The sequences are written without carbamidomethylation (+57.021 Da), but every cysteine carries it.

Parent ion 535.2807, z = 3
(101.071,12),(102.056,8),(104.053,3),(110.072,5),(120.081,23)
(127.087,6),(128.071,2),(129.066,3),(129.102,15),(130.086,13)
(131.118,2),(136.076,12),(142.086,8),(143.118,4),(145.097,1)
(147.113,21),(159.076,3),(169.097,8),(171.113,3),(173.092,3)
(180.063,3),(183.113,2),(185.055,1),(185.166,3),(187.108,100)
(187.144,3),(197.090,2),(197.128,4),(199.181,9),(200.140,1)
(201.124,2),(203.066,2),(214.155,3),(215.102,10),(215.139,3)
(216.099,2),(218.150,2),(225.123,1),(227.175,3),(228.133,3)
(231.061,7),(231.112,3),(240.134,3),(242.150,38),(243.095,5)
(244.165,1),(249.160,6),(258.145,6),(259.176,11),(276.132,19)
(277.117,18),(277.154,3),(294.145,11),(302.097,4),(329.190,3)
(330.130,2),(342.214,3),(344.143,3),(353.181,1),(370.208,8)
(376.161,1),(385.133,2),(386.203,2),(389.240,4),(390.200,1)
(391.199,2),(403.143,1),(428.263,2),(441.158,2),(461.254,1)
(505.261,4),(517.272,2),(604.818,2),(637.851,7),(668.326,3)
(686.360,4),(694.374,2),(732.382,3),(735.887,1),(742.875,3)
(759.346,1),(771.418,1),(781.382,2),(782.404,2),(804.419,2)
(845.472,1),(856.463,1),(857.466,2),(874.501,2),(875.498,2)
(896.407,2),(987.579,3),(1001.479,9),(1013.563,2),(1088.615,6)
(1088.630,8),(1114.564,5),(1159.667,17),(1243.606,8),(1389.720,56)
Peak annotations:
147.113 y1
389.240 y3
874.501 y7
987.579 y8
1088.630 y9
1159.667 y10
637.851 y11^2
1389.720 y12
215.102 b2
330.130 b3
129.102 y1-H2O
130.086 y1-NH3
258.145 y2-H2O
857.466 y7-NH3
686.360 y12-H2O^2
735.887 y13-H2O^2
197.090 b2-H2O
187.108 a2
302.097 int(DDA)
403.143 int(DDAT)
102.056 imm(E)
875.498 y7 iso1
Proposed sequence: DVDDATLSRLELEK (confidence 90%)
Calculated monoisotopic mass: 1602.8101 Da
Matched intensity: 44%
Backbone bonds with an ion: 8 of 13
Organism: Danio rerio
Neutral mass: 1602.820 Da
Order not fixed by the main ion series: D1-V2, S8-E11, L12-E13

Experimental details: The sample was sourced from Danio rerio. Sample details: material: larval heads. The proteins had been digested by trypsin. Spectra were acquired on Q Exactive. These are deconvoluted peaks, so an ion of higher charge, the precursor included, can appear at its 1+ m/z.